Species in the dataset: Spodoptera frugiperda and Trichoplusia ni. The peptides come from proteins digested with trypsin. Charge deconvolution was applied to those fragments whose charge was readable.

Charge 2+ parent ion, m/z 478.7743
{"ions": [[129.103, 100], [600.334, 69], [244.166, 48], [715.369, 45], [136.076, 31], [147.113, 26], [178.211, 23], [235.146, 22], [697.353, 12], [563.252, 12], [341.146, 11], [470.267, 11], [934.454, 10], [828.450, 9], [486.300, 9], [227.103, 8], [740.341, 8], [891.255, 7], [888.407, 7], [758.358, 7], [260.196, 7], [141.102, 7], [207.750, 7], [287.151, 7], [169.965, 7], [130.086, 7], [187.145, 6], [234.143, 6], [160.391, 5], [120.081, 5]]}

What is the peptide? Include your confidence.
KIDPNELK
Posterior probability: 0.99

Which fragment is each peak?
y1-H2O = 129.103, y1-NH3 = 130.086, y1 = 147.113, y2 = 260.196, int(PNE) = 341.146, precursor-NH3(2+) = 470.267, y5 = 600.334, b6 = 697.353, y6 = 715.369, y7 = 828.450

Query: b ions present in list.
b6.

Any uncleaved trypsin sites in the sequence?
1 skipped, after K1.

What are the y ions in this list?
y1, y2, y5, y6 and y7.